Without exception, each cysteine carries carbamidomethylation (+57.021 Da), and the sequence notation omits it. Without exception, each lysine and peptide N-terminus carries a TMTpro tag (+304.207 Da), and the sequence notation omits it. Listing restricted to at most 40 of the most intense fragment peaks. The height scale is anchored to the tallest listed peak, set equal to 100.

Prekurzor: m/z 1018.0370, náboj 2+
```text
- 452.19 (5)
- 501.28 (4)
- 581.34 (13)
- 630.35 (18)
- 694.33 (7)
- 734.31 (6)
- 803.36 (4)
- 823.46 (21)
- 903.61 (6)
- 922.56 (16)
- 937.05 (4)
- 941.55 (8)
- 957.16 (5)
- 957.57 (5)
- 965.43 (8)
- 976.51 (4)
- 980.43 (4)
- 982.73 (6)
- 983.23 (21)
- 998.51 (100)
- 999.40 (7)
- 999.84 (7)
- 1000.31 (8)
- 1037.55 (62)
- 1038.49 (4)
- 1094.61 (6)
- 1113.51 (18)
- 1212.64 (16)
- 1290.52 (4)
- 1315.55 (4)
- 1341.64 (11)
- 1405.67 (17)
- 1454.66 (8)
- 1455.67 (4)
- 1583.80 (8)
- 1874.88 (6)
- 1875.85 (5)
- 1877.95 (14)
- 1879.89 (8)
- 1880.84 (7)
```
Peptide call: FELEVDGPVDEAALAR
Confidence: 0.99
Molecular formula: C84[13C]7H144N20[15N]2O30; Calculated monoisotopic mass: 2034.0594 Da; Explained intensity: 73%; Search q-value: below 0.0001; Order taken from the database: P8-D10, A12-R16
Explained peaks:
b1	452.19
y5	501.28
b2	581.34
y6	630.35
b3	694.33
b4	823.46
b5	922.56
y9	941.55
y10-H2O	980.43
y10	998.51
y10 13C	999.40
b6	1037.55
b6 13C	1038.49
b7	1094.61
y11	1113.51
y12	1212.64
y13	1341.64
b10	1405.67
y14	1454.66
y14 13C	1455.67
y15	1583.80

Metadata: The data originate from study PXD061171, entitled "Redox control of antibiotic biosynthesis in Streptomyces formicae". Material from Streptomyces formicae was analysed. Sample conditions: material: whole-cell biomass; medium: SFM agar; time: 5 days growth. Peptides were generated by digestion with trypsin. The fragmentation method was CID, and the measurements were made on Orbitrap Eclipse. MS2 resolution: low (0.5 m/z tolerance).